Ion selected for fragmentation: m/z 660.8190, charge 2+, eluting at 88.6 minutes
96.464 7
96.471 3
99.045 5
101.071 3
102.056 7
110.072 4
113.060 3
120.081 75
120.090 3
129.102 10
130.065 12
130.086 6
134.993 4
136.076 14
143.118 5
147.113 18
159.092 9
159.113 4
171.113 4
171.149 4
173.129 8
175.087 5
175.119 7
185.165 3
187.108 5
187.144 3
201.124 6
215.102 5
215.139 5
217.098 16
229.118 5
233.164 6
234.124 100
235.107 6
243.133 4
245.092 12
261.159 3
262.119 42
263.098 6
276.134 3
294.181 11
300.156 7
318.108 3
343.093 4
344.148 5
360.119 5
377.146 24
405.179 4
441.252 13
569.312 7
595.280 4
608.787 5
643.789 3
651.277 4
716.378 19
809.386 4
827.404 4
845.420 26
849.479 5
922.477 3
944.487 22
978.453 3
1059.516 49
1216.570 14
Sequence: NFDVEFQFFK
How sure: 99%
Next best: none close
Precursor mass error: +3.6 ppm | Bonds covered: 8 of 9 | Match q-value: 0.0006 | From protein: Uncharacterized protein (WBGene00092732, A0A8R1U3K8) | Protein positions: 63-72 | Species: Pristionchus pacificus | Precursor neutral mass: 1319.623 Da
Peak annotations:
96.464 7 ?
96.471 3 ?
99.045 5 ?
101.071 3 imm Q
102.056 7 imm E
110.072 4 ?
113.060 3 ?
120.081 75 imm F
120.090 3 ?
129.102 10 y(1)-H2O
130.065 12 ?
130.086 6 y(1)-NH3
134.993 4 ?
136.076 14 ?
143.118 5 ?
147.113 18 y(1)
159.092 9 ?
159.113 4 ?
171.113 4 ?
171.149 4 ?
173.129 8 ?
175.087 5 ?
175.119 7 ?
185.165 3 ?
187.108 5 internal-DV-CO
187.144 3 ?
201.124 6 internal-VE-CO
215.102 5 internal-DV
215.139 5 ?
217.098 16 ?
229.118 5 internal-VE
233.164 6 ?
234.124 100 a(2)
235.107 6 ?
243.133 4 ?
245.092 12 b(2)-NH3
261.159 3 ?
262.119 42 b(2)
263.098 6 ?
276.134 3 internal-FQ
294.181 11 y(2)
300.156 7 ?
318.108 3 ?
343.093 4 ?
344.148 5 internal-DVE
360.119 5 b(3)-NH3
377.146 24 b(3)
405.179 4 internal-EFQ
441.252 13 y(3)
569.312 7 y(4)
595.280 4 y(9)-NH3²⁺
608.787 5 ?
643.789 3 ?
651.277 4 ?
716.378 19 y(5)
809.386 4 ?
827.404 4 y(6)-H2O
845.420 26 y(6)
849.479 5 ?
922.477 3 ?
944.487 22 y(7)
978.453 3 ?
1059.516 49 y(8)
1216.570 14 ?

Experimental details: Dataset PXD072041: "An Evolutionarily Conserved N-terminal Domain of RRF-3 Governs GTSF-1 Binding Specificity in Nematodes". The study's record names Caenorhabditis briggsae and Pristionchus pacificus. Recorded for this sample: material: whole animals (gravid adults); genotype: wild type; treatment: IgG control (rabbit IgG); time: adult; extract: immunoprecipitation. The digesting enzyme was trypsin. The spectra come from Q Exactive Plus, and fragmentation was by HCD.